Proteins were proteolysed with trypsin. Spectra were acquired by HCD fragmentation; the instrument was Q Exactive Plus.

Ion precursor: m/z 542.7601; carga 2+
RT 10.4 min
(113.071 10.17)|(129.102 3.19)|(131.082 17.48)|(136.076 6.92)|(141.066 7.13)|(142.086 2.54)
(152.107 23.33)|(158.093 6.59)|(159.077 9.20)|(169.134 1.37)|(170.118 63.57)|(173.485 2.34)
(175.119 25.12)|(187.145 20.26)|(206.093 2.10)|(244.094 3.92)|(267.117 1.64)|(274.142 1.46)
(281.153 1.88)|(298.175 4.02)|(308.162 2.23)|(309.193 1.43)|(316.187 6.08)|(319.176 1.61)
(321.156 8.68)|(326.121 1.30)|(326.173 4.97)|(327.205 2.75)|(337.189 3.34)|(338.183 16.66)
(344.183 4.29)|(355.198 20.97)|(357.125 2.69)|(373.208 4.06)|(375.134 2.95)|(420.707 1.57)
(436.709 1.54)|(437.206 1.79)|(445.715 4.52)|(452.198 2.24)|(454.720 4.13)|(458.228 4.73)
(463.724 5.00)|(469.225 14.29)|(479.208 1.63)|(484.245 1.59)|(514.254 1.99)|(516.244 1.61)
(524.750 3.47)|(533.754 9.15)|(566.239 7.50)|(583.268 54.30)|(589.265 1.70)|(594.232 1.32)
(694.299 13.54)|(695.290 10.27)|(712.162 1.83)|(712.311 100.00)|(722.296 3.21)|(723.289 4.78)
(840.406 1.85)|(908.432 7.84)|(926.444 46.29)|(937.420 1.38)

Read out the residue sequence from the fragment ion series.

The 2+ precursor at m/z 542.7601 corresponds to a neutral mass of 1083.506 Da.

y series from the C-terminal end, starting value H2O + H+ (19.018):
y1 175.119: +156.101 = R
y2 338.183: +163.064 = Y
y3 469.225: +131.042 = M
y4 583.268: +114.043 = N
y5 712.311: +129.043 = E
y ion 926.444: +214.133 = possibly L/I + T
From the final y ion to the whole peptide (MH+): 158.07 = possibly A + S, or G + T

The b series goes from the N-terminus, and its starting value is a proton (1.007):
b2 159.077: +158.070 = possibly A + S, or G + T
b ion 373.208: +214.131 = possibly L/I + T

Partial sequence: [158.070 Da][214.131 Da]ENMYR.

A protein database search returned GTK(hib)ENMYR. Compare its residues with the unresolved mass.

GT accounts for the 158.070 gap (calc. 158.069).
K(hib) accounts for the 214.131 gap (calc. 214.132).
Whole peptide: calculated 1083.502 Da, measured 1083.506.

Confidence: fairly confident
Marked peaks: 175.119 [y1+], 338.183 [y2+], 469.225 [y3+], 583.268 [y4+], 712.311 [y5+], 926.444 [y6+], 463.724 [y6++], 514.254 [y7++], 159.077 [b2+], 373.208 [b3+], 158.093 [y1-NH3+], 321.156 [y2-NH3+], 452.198 [y3-NH3+], 566.239 [y4-NH3+], 694.299 [y5-H2O+], 695.290 [y5-NH3+], 908.432 [y6-H2O+], 454.720 [y6-H2O++], 141.066 [b2-H2O+], 355.198 [b3-H2O+], 484.245 [b4-H2O+], 131.082 [a2+], 533.754 [prec-H2O++], 244.094 [internal EN], 298.175 [internal TK(hib)-H2O], 316.187 [internal TK(hib)], 326.173 [internal K(hib)E-H2O], 344.183 [internal K(hib)E], 357.125 [internal ENM-H2O], 375.134 [internal ENM], 458.228 [internal K(hib)EN], 589.265 [internal K(hib)ENM], 136.076 [imm. Y]